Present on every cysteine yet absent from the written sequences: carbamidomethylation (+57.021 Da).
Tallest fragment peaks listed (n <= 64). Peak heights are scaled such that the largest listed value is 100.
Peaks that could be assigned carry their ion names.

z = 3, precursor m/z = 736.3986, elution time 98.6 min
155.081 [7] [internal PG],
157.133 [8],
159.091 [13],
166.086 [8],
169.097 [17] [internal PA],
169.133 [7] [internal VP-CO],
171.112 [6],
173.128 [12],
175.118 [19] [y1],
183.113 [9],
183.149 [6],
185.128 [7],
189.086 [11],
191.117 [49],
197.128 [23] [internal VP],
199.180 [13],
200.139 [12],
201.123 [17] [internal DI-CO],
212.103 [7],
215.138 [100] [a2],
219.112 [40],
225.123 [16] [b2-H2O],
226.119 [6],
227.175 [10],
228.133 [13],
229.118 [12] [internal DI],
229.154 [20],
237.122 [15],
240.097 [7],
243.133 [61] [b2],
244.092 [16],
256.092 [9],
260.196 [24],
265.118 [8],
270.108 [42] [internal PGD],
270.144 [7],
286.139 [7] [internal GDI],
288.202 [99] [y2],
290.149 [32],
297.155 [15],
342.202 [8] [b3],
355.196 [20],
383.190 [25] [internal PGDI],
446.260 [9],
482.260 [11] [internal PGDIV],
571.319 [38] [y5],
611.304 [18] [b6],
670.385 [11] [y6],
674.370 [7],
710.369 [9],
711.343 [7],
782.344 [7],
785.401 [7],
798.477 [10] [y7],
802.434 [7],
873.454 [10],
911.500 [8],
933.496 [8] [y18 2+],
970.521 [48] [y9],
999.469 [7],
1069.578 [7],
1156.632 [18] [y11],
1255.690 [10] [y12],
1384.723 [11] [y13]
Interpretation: EIVPGDIVEVSVGDKVPADIR
Confidence in the match: near certain
Modified residues: none
Formula: C97H163N25O33
Theoretical neutral mass: 2206.1845 Da
Share of listed intensity explained: 57%
Bonds covered: 12 of 20

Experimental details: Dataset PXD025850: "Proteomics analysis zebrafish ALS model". Organism: Danio rerio. Proteomics of 6 day old zebrafish larvae comparing a stable C9orf72 knockdown line (C9-miR, synthetic miRNA) with wild-type siblings. The study asks how reduced C9orf72 function alters the larval proteome in an ALS/FTD model. Conditions of this sample: material: whole larvae; time: 6 days post fertilization. Proteins were digested with trypsin. MS/MS acquired on Q Exactive.